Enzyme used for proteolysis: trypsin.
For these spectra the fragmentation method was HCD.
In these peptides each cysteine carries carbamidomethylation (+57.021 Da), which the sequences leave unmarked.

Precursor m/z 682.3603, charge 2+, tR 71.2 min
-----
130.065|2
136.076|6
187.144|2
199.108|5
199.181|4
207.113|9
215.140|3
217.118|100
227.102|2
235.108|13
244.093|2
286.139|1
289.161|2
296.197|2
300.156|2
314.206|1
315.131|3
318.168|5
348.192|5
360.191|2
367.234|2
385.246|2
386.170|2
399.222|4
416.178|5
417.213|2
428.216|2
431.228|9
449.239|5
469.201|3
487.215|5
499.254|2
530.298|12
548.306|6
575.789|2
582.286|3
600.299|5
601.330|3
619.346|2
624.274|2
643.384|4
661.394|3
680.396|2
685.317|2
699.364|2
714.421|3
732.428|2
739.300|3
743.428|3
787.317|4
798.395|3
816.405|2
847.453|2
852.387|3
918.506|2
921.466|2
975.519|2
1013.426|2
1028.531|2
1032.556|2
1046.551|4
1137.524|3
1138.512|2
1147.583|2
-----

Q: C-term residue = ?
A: T (threonine).

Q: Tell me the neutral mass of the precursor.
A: 1362.706 Da, which is the difference m/z − 1.00728 multiplied by 2.

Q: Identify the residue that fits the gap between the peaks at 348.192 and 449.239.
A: gap=101.047; residue=threonine (T); residue mass=101.048

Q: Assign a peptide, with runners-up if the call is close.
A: AYLTVLADQATPT (confidence 99%)

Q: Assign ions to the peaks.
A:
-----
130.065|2 [unknown]
136.076|6 [Y immonium]
187.144|2 [int LT-CO]
199.108|5 [y2-H2O]
199.181|4 [unknown]
207.113|9 [a2]
215.140|3 [int LT]
217.118|100 [y2]
227.102|2 [unknown]
235.108|13 [b2]
244.093|2 [int DQ]
286.139|1 [unknown]
289.161|2 [unknown]
296.197|2 [int LTV-H2O]
300.156|2 [y3-H2O]
314.206|1 [int LTV]
315.131|3 [int ADQ]
318.168|5 [y3]
348.192|5 [b3]
360.191|2 [unknown]
367.234|2 [unknown]
385.246|2 [int TVLA]
386.170|2 [int ADQA]
399.222|4 [int VLAD]
416.178|5 [int DQAT]
417.213|2 [unknown]
428.216|2 [int LADQ]
431.228|9 [b4-H2O]
449.239|5 [b4]
469.201|3 [unknown]
487.215|5 [unknown]
499.254|2 [y5-H2O]
530.298|12 [b5-H2O]
548.306|6 [b5]
575.789|2 [unknown]
582.286|3 [unknown]
600.299|5 [unknown]
601.330|3 [unknown]
619.346|2 [unknown]
624.274|2 [unknown]
643.384|4 [b6-H2O]
661.394|3 [b6]
680.396|2 [unknown]
685.317|2 [y7-H2O]
699.364|2 [unknown]
714.421|3 [b7-H2O]
732.428|2 [b7]
739.300|3 [unknown]
743.428|3 [unknown]
787.317|4 [unknown]
798.395|3 [y8-H2O]
816.405|2 [y8]
847.453|2 [b8]
852.387|3 [unknown]
918.506|2 [unknown]
921.466|2 [unknown]
975.519|2 [b9]
1013.426|2 [unknown]
1028.531|2 [b10-H2O]
1032.556|2 [unknown]
1046.551|4 [b10]
1137.524|3 [unknown]
1138.512|2 [unknown]
1147.583|2 [b11]
-----

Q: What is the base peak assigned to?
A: m/z 217.118 is y2: the last 2 residues (PT), charge 1+.

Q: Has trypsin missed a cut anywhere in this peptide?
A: Count: 0.

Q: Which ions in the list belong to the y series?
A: y2, y3 and y8.